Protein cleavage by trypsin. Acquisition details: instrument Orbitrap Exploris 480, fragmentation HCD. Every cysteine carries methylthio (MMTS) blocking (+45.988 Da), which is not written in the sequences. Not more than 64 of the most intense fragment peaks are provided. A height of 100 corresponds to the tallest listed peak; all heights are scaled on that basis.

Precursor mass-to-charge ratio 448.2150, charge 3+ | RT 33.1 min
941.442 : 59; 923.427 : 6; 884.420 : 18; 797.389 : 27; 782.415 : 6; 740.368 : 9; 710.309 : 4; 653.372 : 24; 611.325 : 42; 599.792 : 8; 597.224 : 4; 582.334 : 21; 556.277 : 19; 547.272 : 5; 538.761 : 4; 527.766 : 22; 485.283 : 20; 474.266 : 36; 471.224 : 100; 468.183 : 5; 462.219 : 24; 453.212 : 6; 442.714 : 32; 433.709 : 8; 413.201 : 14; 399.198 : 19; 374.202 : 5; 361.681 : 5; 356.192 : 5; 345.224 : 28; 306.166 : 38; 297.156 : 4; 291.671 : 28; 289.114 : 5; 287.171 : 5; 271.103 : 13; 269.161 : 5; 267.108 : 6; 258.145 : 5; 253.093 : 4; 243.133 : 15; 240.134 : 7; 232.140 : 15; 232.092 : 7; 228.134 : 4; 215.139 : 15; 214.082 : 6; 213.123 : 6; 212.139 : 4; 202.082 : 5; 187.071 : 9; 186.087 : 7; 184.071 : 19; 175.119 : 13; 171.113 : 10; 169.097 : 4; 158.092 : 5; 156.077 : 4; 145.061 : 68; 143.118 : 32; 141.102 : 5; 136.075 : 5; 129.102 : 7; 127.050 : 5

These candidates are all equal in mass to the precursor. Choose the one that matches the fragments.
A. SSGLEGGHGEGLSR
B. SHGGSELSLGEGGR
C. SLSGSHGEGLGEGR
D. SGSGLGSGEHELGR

Candidate D: SGSGLGSGEHELGR. Matched fragment ions of the b and y series: 3 for A, 2 for B, 2 for C and 19 for D.

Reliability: almost certain, 99%
Identified fragments:
127.050 b2-H2O
143.118 internal GL-CO
145.061 b2
158.092 y1-NH3
171.113 internal GL
175.119 y1
184.071 internal GSG-H2O
187.071 internal GE
202.082 internal GSG
214.082 b3-H2O
215.139 internal EL-CO
228.134 internal GLG
232.092 b3
232.140 y2
240.134 internal SGL-H2O
243.133 internal EL
258.145 internal SGL
267.108 internal EH
271.103 b4-H2O
289.114 b4
306.166 y5^2+
345.224 y3
361.681 y6-H2O^2+
399.198 y7^2+
433.709 y8-H2O^2+
442.714 y8^2+
462.219 y9-H2O^2+
471.224 y9^2+
474.266 y4
527.766 y10^2+
547.272 y11-H2O^2+
556.277 y11^2+
599.792 y12^2+
611.325 y5
740.368 y6
797.389 y7
884.420 y8
923.427 y9-H2O
941.442 y9